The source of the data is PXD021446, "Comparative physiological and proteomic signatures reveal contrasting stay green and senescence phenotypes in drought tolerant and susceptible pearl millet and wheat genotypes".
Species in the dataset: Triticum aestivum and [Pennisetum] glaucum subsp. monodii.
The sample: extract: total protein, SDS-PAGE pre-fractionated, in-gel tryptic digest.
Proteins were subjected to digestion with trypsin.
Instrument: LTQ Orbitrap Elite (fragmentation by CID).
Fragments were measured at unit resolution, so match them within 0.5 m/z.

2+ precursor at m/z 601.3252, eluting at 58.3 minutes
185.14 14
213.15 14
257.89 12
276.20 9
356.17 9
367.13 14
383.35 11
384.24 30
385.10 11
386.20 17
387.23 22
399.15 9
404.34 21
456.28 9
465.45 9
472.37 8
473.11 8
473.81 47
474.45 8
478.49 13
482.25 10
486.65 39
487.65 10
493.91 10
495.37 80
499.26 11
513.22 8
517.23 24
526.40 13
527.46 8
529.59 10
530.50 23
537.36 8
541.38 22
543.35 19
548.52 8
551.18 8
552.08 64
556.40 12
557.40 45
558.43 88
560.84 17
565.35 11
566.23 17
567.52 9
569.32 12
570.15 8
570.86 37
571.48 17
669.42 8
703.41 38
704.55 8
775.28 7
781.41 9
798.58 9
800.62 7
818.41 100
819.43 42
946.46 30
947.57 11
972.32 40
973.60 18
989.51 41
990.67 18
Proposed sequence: VLK(+43.01)DDAIQEK - 0.90
Mods: carbamylation on K3 | Elemental formula: C51H88N14O19 | Theoretical neutral mass: 1200.6350 Da | Error: +0.7 ppm | Bonds covered: 7 of 9 | Measured neutral mass: 1200.636 Da | Residues the ladder does not order: D5-A6, E9-K10
Peak assignments:
* 185.14 = a2
* 213.15 = b2
* 276.20 = y2
* 384.24 = b3
* 385.10 = b3 isotope
* 386.20 = y3-H2O
* 387.23 = y3-NH3
* 404.34 = y3
* 482.25 = b4-NH3
* 495.37 = y8(2+)
* 499.26 = b4
* 517.23 = y4
* 552.08 = y9(2+)
* 703.41 = y6
* 704.55 = y6 isotope
* 781.41 = b7-NH3
* 798.58 = b7
* 818.41 = y7
* 819.43 = y7 isotope
* 989.51 = y8
* 990.67 = y8 isotope